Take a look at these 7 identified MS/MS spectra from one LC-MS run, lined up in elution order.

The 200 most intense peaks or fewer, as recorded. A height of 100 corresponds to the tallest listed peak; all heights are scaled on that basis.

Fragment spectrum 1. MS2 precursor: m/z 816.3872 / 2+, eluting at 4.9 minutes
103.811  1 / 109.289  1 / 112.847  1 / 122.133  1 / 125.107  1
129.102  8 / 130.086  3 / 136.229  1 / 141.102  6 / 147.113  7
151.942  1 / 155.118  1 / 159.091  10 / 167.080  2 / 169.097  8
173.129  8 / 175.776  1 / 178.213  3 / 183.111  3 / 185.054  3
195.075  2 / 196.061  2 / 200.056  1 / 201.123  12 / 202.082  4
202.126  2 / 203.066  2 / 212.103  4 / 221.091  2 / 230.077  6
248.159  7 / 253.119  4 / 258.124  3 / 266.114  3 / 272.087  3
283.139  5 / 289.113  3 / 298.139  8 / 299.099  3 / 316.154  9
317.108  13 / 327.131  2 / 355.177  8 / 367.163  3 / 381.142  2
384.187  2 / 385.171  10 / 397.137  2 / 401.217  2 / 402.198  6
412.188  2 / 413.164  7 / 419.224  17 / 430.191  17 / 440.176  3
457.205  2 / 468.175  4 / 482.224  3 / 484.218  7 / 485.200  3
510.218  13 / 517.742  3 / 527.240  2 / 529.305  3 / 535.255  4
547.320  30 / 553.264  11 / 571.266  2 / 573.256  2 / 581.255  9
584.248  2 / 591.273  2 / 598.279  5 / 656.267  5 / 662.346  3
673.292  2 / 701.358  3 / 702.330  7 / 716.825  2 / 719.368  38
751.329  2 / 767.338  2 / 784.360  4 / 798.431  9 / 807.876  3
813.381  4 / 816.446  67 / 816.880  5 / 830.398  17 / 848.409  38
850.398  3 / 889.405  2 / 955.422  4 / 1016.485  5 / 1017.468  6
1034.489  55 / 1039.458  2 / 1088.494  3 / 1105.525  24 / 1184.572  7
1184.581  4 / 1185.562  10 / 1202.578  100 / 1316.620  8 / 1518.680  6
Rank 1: LSDNPAWEGDKGNTK [0.99]
Mods: none
Precursor neutral mass: 1630.760 Da
Ions assigned:
mz,ion
129.10,y1-H2O
130.09,y1-NH3
141.10,internal-PA-CO
147.11,y1
159.09,imm(W)
169.10,internal-PA
173.13,a2
183.11,b2-H2O
185.05,internal-SD-H2O
201.12,b2
202.08,internal-DN-CO
202.13,b2 13C
203.07,internal-SD
212.10,internal-NP
230.08,internal-DN
248.16,y2
258.12,internal-AW
283.14,internal-NPA
298.14,b3-H2O
299.10,internal-SDN-H2O
316.15,b3
317.11,internal-SDN
327.13,internal-DNP
355.18,internal-PAW
401.22,y4-H2O
402.20,y4-NH3
412.19,b4-H2O
413.16,b4-NH3
419.22,y4
430.19,b4
484.22,internal-PAWE
510.22,b5-NH3
517.74,y9 2+
527.24,b5
529.31,y5-H2O
547.32,y5
553.26,y10 2+
581.26,b6-NH3
598.28,b6
656.27,internal-PAWEGD
662.35,y6
701.36,y7-H2O
719.37,y7
751.33,y14-NH3 2+
767.34,b7-NH3
784.36,b7
807.88,p-NH3 2+
830.40,y8-H2O
848.41,y8
1016.49,y9-H2O
1017.47,y9-NH3
1034.49,y9
1088.49,y10-NH3
1105.53,y10
1184.57,y11-H2O
1185.56,y11-NH3
1202.58,y11
1316.62,y12
1518.68,y14

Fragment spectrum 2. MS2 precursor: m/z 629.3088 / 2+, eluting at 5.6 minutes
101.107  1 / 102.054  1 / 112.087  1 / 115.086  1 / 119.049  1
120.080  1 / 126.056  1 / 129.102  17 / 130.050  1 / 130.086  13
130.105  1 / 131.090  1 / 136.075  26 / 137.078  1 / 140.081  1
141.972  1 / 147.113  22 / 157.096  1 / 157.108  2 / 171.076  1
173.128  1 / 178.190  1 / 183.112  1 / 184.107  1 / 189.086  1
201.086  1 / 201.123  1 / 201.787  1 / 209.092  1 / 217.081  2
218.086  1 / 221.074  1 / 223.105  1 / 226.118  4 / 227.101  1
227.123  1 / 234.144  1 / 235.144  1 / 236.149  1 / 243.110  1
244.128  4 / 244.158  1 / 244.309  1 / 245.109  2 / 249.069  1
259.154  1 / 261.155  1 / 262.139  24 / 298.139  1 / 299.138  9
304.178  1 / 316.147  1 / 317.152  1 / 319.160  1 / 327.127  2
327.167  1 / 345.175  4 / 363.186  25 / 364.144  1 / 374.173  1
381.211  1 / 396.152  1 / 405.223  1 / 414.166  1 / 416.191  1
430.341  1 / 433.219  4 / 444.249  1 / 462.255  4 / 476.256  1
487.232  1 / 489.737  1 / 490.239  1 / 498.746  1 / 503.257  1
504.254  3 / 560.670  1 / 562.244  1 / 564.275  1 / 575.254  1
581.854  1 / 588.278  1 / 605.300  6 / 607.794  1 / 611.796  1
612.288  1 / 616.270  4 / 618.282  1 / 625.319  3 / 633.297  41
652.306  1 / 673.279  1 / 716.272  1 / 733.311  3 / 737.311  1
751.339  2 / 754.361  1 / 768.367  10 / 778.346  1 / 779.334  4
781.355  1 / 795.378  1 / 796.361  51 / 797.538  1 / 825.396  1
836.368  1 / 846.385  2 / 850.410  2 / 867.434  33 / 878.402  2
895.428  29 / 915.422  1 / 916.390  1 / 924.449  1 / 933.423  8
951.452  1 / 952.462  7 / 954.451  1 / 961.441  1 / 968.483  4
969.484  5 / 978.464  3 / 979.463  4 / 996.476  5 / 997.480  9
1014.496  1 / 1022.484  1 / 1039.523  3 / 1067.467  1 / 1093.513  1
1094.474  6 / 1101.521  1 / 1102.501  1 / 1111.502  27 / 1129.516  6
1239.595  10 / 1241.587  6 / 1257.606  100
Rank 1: RFEAEYVTDK [0.99]
Mods: none
Precursor neutral mass: 1256.603 Da
Ions assigned:
mz,ion
101.11,imm(K)
102.05,imm(E)
112.09,imm(R-NH3)
120.08,imm(F)
129.10,y1-H2O
130.09,y1-NH3
130.11,y1-H2O 13C
131.09,y1-NH3 13C
136.08,imm(Y)
137.08,imm(Y) 13C
147.11,y1
173.13,internal-VT-CO
183.11,internal-VT-H2O
189.09,internal-TD-CO
201.09,internal-EA
201.12,internal-VT
217.08,internal-TD
218.09,internal-TD 13C
244.13,y2-H2O
262.14,y2
298.14,internal-VTD-H2O
304.18,b2
316.15,internal-VTD
317.15,b5 2+
345.18,y3-H2O
363.19,y3
405.22,a3
416.19,b3-NH3
433.22,b3
444.25,y4-H2O
462.26,y4
487.23,b4-NH3
489.74,b8-H2O 2+
498.75,b8 2+
504.25,b4
605.30,a5
616.27,b5-NH3
625.32,y5
633.30,b5
754.36,y6
768.37,a6
778.35,b6-H2O
779.33,b6-NH3
796.36,b6
825.40,y7
867.43,a7
878.40,b7-NH3
895.43,b7
968.48,a8
969.48,a8 13C
978.46,b8-H2O
996.48,b8
1094.47,b9-NH3
1111.50,b9
1257.61,p
Probable second peptide in the scan: YYSIDDNQNK, charge 2, m/z 630.28; its peaks: y2 261.16, b3 414.17, y4 503.26, y5 618.28, y6 733.31, y8 933.42

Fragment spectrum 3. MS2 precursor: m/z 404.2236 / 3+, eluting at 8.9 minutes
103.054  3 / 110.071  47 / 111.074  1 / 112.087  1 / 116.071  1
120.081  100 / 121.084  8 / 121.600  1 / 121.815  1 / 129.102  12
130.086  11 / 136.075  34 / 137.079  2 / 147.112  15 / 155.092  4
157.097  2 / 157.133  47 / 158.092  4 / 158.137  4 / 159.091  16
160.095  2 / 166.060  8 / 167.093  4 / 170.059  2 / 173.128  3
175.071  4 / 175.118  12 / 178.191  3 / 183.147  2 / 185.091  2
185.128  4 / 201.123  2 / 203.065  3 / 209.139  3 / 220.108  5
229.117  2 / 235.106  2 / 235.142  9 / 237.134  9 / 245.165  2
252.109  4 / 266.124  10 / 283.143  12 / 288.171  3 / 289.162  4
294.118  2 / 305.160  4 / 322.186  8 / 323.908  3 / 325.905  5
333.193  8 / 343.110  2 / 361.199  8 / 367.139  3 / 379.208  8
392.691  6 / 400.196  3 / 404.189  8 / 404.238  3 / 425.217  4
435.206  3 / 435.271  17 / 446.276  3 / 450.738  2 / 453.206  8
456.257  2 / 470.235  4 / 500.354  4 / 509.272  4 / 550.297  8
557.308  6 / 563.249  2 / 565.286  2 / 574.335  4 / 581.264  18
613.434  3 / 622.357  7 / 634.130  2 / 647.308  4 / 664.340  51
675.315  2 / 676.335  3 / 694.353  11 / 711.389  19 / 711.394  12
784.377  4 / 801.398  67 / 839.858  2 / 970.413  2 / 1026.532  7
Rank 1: AIDSIHQLWK [0.99]
Mods: none
Precursor neutral mass: 1209.649 Da
Ions assigned:
mz,ion
110.07,imm(H)
111.07,imm(H) 13C
129.10,y1-H2O
130.09,y1-NH3
147.11,y1
157.13,a2
158.14,a2 13C
159.09,imm(W)
160.10,imm(W) 13C
185.13,b2
333.19,y2
379.21,internal-IHQ
446.28,y3
453.21,internal-DSIH
456.26,y7 2+
557.31,y4-NH3
565.29,internal-HQLW
574.34,y4
711.39,y5
1026.53,y8

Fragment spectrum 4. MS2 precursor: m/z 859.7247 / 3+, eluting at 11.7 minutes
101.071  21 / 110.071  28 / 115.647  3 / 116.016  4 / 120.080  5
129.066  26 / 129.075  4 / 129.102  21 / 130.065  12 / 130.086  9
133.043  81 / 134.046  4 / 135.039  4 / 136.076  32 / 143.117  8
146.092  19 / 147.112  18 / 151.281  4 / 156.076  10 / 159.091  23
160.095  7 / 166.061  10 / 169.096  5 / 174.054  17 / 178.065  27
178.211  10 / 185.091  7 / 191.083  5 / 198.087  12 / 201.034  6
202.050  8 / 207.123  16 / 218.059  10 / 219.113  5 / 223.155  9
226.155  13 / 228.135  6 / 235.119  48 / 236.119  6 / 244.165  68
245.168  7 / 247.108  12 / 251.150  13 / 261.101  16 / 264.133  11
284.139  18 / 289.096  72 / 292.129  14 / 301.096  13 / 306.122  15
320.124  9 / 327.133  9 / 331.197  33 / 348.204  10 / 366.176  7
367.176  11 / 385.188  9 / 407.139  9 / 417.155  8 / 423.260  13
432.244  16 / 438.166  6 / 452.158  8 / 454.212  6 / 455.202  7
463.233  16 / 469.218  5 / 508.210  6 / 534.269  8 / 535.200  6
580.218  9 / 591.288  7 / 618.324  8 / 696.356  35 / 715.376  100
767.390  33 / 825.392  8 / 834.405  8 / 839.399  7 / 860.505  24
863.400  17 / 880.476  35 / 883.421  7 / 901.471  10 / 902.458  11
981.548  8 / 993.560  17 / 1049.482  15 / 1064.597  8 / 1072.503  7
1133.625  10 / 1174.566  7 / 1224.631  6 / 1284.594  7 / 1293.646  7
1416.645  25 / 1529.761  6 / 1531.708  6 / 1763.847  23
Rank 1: AGC(cam)QYYAPHLDQTGNWPWTSPK [0.99]
Mods: carbamidomethylation on C3
Precursor neutral mass: 2576.152 Da
Ions assigned:
mz,ion
101.07,a2
110.07,imm(H)
129.07,b2
129.10,y1-H2O
130.09,y1-NH3
133.04,imm(C(cam))
134.05,imm(C(cam)) 13C
136.08,imm(Y)
147.11,y1
159.09,imm(W)
160.10,imm(W) 13C
226.16,y2-H2O
244.17,y2
245.17,y2 13C
261.10,a3
289.10,b3
331.20,y3
348.20,internal-PHL
366.18,internal-HLD
367.18,internal-PWT-H2O
385.19,internal-PWT
417.16,b4
432.24,y4
452.16,internal-C(cam)QY
455.20,internal-GNWP
463.23,internal-PHLD
469.22,internal-YAPH
580.22,b5
591.29,internal-PHLDQ
618.32,y5
715.38,y6
825.39,y14-NH3 2+
1284.59,y11-NH3
1416.65,y12
1763.85,y15

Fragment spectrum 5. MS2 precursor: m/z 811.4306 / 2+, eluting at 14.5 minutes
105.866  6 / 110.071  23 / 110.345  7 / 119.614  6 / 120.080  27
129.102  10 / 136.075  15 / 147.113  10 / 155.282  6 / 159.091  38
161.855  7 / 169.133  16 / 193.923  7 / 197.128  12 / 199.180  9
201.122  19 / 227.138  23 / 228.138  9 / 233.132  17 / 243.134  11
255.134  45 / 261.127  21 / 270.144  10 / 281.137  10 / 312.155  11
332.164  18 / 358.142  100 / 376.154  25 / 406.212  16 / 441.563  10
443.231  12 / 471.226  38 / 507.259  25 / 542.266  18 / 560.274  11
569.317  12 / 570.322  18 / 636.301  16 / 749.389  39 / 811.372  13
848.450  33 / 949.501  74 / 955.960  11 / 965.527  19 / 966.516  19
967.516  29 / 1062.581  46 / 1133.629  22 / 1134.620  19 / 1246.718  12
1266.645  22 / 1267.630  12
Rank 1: EVM(ox)LALTVLETC(cam)VK [0.99]
Mods: oxidation on M3 and carbamidomethylation on C12
Precursor neutral mass: 1620.847 Da
Ions assigned:
mz,ion
129.10,y1-H2O
147.11,y1
201.12,a2
233.13,internal-M(ox)L-CO
243.13,internal-LE
261.13,internal-M(ox)L
312.16,b3-CH4SO
332.16,internal-M(ox)LA
358.14,b3-H2O
376.15,b3
406.21,y3
471.23,b4-H2O
507.26,y4
542.27,b5-H2O
560.27,b5
636.30,y5
749.39,y6
848.45,y7
949.50,y8
1062.58,y9
1133.63,y10
1246.72,y11

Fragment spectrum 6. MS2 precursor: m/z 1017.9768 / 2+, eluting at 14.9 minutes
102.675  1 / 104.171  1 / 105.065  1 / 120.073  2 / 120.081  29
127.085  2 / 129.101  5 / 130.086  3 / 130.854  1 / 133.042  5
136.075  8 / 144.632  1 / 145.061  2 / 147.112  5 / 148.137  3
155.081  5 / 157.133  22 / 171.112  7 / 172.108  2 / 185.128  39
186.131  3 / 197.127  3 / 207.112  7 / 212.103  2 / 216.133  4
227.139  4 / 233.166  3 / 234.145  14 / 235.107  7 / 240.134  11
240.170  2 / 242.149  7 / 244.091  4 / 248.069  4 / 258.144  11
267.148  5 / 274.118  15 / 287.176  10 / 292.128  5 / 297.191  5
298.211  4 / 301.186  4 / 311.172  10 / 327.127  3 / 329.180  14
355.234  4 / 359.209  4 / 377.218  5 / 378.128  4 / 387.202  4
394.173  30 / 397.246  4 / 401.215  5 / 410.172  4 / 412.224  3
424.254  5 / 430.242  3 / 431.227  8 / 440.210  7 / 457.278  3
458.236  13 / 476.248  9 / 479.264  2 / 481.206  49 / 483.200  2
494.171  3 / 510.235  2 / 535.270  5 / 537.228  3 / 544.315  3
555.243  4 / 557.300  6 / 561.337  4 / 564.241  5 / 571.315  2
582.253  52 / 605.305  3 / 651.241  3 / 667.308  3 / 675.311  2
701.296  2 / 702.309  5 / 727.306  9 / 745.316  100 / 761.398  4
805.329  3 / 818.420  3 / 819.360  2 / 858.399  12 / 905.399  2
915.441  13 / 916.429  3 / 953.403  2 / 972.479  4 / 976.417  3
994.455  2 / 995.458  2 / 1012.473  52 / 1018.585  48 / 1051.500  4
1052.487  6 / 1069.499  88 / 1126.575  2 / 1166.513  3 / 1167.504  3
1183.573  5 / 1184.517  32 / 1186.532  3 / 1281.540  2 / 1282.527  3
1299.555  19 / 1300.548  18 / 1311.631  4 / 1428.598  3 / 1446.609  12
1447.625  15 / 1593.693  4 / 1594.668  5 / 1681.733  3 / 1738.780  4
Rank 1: LALGSFFDDGPGIYTSC(cam)SK [0.99]
Mods: carbamidomethylation on C17
Precursor neutral mass: 2033.939 Da
Ions assigned:
mz,ion
120.08,imm(F)
127.09,internal-GP-CO
129.10,y1-H2O
130.09,y1-NH3
133.04,imm(C(cam))
136.08,imm(Y)
145.06,internal-GS
147.11,y1
155.08,internal-GP
157.13,a2
171.11,internal-LG
185.13,b2
186.13,b2 13C
207.11,internal-SF-CO
212.10,internal-GPG
216.13,y2-H2O
234.15,y2
235.11,internal-SF
240.13,internal-LGS-H2O
242.15,internal-ALG
248.07,internal-SC(cam)
258.14,internal-LGS
274.12,internal-GSF-H2O
292.13,internal-GSF
298.21,b3
327.13,internal-DGPG
329.18,internal-ALGS
355.23,b4
378.13,internal-FDD
394.17,y3
410.17,internal-FFD
424.25,b5-H2O
431.23,internal-PGIY
481.21,y4
564.24,y5-H2O
571.32,b6-H2O
582.25,y5
727.31,y6-H2O
745.32,y6
858.40,y7
994.46,y9-H2O
995.46,y9-NH3
1012.47,y9
1051.50,y10-H2O
1069.50,y10
1166.51,y11-H2O
1184.52,y11
1281.54,y12-H2O
1282.53,y12-NH3
1299.56,y12
1300.55,y12 13C
1428.60,y13-H2O
1446.61,y13
1593.69,y14

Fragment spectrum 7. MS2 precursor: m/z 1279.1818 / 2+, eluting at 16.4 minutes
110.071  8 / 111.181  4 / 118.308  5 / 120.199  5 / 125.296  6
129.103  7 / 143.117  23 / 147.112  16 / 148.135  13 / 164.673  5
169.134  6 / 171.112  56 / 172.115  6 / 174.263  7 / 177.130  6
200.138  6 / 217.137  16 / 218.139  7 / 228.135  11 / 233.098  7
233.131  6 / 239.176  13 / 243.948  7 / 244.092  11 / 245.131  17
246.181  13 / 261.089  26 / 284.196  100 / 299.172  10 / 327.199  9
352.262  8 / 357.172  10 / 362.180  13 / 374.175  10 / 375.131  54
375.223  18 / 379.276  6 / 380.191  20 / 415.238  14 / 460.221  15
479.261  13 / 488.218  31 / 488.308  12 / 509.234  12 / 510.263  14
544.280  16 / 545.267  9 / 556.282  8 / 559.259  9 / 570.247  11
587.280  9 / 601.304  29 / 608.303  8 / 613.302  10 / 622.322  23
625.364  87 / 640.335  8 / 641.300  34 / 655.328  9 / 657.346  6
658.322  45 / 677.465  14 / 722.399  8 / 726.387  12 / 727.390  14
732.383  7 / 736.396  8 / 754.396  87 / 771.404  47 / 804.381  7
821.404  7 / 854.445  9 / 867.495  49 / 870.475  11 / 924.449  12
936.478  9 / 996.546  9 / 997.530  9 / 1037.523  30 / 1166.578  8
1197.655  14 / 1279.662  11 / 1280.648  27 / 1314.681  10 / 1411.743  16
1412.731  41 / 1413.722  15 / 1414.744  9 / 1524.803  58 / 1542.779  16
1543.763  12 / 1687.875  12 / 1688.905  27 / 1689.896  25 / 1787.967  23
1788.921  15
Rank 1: AVLMENIVYLTNSLELEHIEVK [0.99]
Mods: none
Precursor neutral mass: 2556.349 Da
Ions assigned:
mz,ion
110.07,imm(H)
129.10,y1-H2O
143.12,a2
147.11,y1
171.11,b2
172.12,b2 13C
200.14,internal-NI-CO
217.14,internal-LM-CO
228.14,internal-NI
244.09,internal-EN
245.13,internal-LM
246.18,y2
261.09,internal-ME
284.20,b3
327.20,internal-NIV
362.18,internal-LEH-H2O
374.18,internal-LME
375.13,internal-MEN
375.22,y3
380.19,internal-LEH
415.24,b4
479.26,internal-HIEV
488.22,internal-LMEN
488.31,y4
509.23,internal-ELEH
544.28,b5
625.36,y5
641.30,b6-NH3
658.32,b6
736.40,y6-H2O
754.40,y6
771.40,b7
867.50,y7
870.48,b8
996.55,y8
1411.74,y12
1524.80,y13
1687.88,y14

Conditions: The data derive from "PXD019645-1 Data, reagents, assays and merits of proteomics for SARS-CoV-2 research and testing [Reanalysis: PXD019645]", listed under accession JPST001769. For digestion, trypsin was used. For these measurements the instrument was Orbitrap Fusion Lumos.